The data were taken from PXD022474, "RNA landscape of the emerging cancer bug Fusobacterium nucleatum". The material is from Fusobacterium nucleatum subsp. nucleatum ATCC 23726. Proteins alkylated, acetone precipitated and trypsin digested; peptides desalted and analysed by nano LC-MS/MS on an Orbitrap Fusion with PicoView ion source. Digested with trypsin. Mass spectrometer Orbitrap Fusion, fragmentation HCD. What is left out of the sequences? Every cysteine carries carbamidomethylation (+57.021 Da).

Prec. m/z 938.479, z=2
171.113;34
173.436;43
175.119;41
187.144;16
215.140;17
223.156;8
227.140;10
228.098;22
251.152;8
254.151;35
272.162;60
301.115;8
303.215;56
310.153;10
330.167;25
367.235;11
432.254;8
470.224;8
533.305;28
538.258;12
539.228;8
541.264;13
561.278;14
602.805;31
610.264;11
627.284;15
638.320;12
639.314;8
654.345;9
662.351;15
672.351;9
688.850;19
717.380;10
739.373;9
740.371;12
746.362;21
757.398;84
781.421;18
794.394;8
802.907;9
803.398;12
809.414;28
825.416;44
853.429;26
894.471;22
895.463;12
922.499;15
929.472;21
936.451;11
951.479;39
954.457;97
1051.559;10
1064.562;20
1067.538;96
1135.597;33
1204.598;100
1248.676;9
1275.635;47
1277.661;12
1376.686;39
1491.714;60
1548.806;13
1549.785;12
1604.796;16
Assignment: GITIN[Deamidated]TAHIEYETEKR
ID confidence: 0.99
Modified residues: deamidation on N5 | Chemical formula: C81H130N22O29 | Intensity explained: 70% | Protein's organism: Fusobacterium nucleatum
Explained peaks: y9 (1204.60), y7 (954.46), y8 (1067.54), b3 (272.16), y12 (1491.71), y2 (303.22), y10 (1275.64), y6 (825.42), y1 (175.12), y11 (1376.69), b3-H2O (254.15), b2 (171.11), y9++ (602.81), b8 (809.41), y4 (533.31), y14++ (853.43), internal TIN[Deamidated] (330.17), y12++ (746.36), parent-H2O++ (929.47), y11++ (688.85), a8 (781.42), internal IT (215.14), internal IT-CO (187.14), y13 (1604.80), b9 (922.50), y5 (662.35), y10++ (638.32), b4-H2O (367.24), y7-H2O (936.45), internal TAH (310.15), b10 (1051.56), b7 (672.35), y13++ (802.91), b7-H2O (654.35), internal HI (251.15), internal HI-CO (223.16), y13-NH3++ (794.39), y3 (432.25)